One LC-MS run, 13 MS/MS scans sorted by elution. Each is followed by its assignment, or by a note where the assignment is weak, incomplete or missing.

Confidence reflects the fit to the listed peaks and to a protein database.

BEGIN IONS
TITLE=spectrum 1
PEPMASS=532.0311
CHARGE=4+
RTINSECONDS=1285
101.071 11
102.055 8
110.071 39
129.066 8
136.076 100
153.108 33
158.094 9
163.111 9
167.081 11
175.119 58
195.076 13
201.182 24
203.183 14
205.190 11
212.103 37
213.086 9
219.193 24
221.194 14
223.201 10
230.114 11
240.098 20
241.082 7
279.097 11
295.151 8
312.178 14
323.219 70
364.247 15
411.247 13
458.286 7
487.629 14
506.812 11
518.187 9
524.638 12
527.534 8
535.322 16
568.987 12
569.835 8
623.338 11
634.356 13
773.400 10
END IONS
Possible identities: no reliable match

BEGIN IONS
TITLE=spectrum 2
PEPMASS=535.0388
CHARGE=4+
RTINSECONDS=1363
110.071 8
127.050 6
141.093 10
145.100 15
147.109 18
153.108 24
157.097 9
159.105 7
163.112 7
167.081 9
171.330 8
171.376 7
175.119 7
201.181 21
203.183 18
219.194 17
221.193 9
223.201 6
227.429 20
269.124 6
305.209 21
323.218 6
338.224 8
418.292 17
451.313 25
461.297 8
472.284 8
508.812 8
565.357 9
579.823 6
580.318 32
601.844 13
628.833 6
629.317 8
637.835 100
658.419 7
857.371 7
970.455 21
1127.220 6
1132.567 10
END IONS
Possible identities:
  (+304.21)-ITRPGNTDDPSGGNK(+304.21), probability 90%
Modifications: an iTRAQ 8-plex tag on the N-terminus and an iTRAQ 8-plex tag on K15; Molecular formula: C75[13C]14H149N27[15N]2O31; Explained intensity: 44%
Ions assigned:
  637.835 b9++
  580.318 b8++
  451.313 y1
  305.209 intact tag
  418.292 b1
  565.357 y2
  472.284 b6++
  338.224 b3++
  629.317 b9-NH3++
  658.419 b3-NH3
  269.124 internal PGN
  628.833 b9-H2O++

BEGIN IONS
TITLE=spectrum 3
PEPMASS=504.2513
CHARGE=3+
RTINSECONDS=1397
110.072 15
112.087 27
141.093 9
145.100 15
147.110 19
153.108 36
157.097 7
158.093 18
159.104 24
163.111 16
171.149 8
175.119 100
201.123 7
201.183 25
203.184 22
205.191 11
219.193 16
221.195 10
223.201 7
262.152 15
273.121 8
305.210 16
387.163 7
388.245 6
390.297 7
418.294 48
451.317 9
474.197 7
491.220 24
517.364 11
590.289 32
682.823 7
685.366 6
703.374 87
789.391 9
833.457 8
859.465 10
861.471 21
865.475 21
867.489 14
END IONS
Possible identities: unknown

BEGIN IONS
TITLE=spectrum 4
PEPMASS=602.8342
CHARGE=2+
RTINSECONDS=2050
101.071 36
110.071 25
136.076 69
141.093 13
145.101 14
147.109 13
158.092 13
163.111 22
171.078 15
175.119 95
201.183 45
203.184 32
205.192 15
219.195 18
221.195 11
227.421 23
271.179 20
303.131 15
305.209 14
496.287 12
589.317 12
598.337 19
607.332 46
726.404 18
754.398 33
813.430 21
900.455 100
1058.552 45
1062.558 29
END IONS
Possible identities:
  (+304.21)-SSQFYLR, probability 90%
Modifications: an iTRAQ 8-plex tag on the N-terminus; Molecular formula: C48[13C]7H85N14[15N]O15; Explained intensity: 57%
Ions assigned:
  900.455 b5-NH3
  175.119 y1
  136.076 Y immonium
  607.332 b3
  101.071 Q immonium
  754.398 b4
  813.430 y6
  271.179 y2-NH3
  598.337 y4
  726.404 y5
  158.092 y1-NH3
  589.317 b3-H2O

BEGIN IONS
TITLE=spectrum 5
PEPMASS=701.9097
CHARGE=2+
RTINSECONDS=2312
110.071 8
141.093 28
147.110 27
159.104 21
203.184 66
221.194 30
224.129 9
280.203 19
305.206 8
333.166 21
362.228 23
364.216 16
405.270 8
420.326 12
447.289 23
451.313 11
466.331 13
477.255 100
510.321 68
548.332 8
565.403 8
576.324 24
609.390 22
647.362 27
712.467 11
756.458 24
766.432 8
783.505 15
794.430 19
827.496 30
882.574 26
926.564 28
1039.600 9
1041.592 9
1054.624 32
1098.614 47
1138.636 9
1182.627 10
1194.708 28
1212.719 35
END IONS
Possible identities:
  (+304.21)-GDGTAVFK(+304.21), probability 30%
Ions assigned:
  477.255 b2
  926.564 y6
  362.228 b1
  451.313 y1
  1041.592 y7
  305.206 intact tag

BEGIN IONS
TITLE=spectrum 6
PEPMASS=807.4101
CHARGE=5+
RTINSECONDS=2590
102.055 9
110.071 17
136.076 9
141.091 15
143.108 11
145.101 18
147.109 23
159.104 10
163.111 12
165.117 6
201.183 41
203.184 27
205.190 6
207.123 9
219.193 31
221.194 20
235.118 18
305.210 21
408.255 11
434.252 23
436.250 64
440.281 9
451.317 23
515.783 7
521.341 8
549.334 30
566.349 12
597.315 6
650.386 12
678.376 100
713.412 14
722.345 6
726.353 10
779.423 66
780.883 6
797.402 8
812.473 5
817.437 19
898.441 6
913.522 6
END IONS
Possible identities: none found

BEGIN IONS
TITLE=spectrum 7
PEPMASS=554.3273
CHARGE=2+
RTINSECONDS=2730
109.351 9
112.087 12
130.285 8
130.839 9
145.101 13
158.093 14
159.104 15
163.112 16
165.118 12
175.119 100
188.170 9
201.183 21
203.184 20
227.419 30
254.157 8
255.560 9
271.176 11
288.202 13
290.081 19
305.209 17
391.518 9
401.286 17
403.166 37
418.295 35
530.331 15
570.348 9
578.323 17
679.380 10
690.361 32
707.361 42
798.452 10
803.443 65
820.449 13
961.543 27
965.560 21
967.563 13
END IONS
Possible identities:
  (+304.21)-AMAEILR, probability 55%
Ions assigned:
  175.119 y1
  707.361 b4
  401.286 y3
  578.323 b3
  530.331 y4
  158.093 y1-NH3
  288.202 y2
  820.449 b5
  112.087 R-NH3 immonium
  271.176 y2-NH3

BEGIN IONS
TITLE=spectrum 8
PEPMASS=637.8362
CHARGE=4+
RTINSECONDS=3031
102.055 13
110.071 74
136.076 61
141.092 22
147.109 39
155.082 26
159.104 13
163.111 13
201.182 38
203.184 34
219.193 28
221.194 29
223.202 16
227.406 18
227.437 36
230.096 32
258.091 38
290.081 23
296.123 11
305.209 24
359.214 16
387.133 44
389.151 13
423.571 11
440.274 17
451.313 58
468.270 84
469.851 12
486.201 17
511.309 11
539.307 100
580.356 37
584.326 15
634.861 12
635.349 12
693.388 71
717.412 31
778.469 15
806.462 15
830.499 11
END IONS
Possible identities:
  (+304.21)-YAPGLPC(+57.02)EVYTYLHEK(+304.21), probability 95%
Modifications: an iTRAQ 8-plex tag on the N-terminus, carbamidomethylation on C7 and an iTRAQ 8-plex tag on K16; Molecular formula: C104[13C]14H178N26[15N]2O32S; Explained intensity: 54%
Ions assigned:
  539.307 b2
  468.270 b1
  110.071 H immonium
  693.388 b4
  136.076 Y immonium
  451.313 y1
  580.356 y2
  717.412 y3
  305.209 intact tag
  440.274 a1
  359.214 y3++
  778.469 a5
  806.462 b5
  102.055 E immonium
  830.499 y4
  511.309 a2

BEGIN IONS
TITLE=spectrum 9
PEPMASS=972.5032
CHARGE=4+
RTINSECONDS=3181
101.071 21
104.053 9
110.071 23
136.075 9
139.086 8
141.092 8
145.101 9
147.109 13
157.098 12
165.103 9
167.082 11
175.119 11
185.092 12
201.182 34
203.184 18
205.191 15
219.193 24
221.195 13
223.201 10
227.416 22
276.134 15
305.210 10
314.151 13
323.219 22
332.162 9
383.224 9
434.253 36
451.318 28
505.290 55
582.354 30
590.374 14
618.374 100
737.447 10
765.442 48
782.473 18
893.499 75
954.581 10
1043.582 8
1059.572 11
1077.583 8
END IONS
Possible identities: none found

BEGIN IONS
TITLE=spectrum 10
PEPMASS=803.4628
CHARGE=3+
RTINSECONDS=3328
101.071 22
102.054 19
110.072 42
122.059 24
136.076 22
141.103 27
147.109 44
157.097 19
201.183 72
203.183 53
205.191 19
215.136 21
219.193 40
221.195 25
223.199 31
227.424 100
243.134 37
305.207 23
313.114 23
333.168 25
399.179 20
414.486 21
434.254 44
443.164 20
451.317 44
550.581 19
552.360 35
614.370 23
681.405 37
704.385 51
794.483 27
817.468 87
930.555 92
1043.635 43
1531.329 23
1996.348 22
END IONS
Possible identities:
  (+304.21)-EVGNLLLENSQLLETK(+304.21), probability 99%
Modifications: an iTRAQ 8-plex tag on the N-terminus and an iTRAQ 8-plex tag on K16; Molecular formula: C92[13C]14H182N26[15N]2O34; Explained intensity: 39%
Ions assigned:
  930.555 b6
  817.468 b5
  704.385 b4
  451.317 y1
  434.254 b1
  1043.635 b7
  681.405 y3
  552.360 y2
  794.483 y4
  101.071 Q immonium
  102.054 E immonium

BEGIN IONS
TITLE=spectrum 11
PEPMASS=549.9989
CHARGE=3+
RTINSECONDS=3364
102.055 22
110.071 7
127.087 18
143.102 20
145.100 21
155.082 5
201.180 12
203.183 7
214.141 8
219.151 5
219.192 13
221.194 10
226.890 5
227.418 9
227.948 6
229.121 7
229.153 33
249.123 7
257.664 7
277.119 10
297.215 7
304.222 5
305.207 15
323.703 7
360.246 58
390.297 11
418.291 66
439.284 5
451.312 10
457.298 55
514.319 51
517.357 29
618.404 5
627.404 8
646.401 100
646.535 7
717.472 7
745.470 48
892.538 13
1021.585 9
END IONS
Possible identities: no confident match

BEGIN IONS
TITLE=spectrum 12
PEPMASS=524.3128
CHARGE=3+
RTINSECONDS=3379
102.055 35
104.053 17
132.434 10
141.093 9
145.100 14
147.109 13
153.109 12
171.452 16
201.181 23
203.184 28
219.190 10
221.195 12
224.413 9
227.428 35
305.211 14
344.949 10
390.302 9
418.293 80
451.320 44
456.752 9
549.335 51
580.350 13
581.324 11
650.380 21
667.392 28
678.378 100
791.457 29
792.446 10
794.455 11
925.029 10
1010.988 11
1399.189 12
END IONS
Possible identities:
  (+304.21)-LMELLSEK(+304.21), probability 98%
Modifications: an iTRAQ 8-plex tag on the N-terminus and an iTRAQ 8-plex tag on K8; Molecular formula: C56[13C]14H123N15[15N]2O20S; Explained intensity: 62%
Ions assigned:
  678.378 b3
  418.293 b1
  549.335 b2
  451.320 y1
  102.055 E immonium
  791.457 b4
  667.392 y3
  650.380 a3
  104.053 M immonium
  305.211 intact tag
  580.350 y2
  390.302 a1

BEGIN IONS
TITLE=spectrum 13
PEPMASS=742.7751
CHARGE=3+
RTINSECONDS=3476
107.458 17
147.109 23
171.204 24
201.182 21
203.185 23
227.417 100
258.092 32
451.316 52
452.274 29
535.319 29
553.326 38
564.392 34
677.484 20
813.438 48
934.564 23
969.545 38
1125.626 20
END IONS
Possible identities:
  (+304.21)-FTPYVGPIIPC(+57.02)ILK(+304.21), probability 99%
Modifications: an iTRAQ 8-plex tag on the N-terminus, carbamidomethylation on C11 and an iTRAQ 8-plex tag on K14; Molecular formula: C93[13C]14H172N22[15N]2O24S; Explained intensity: 48%
Ions assigned:
  451.316 y1
  813.438 b4
  553.326 b2
  564.392 y2
  452.274 b1
  535.319 b2-H2O
  934.564 y5
  677.484 y3

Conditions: The sample is from Capra hircus. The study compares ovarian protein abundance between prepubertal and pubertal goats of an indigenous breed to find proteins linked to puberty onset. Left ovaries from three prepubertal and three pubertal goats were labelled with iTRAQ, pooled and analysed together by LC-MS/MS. Experimental condition: strain: Anhui white goat; material: ovary; itraq mix: prepubertal and pubertal ovaries. Protease: trypsin. Source instrument: Q Exactive HF.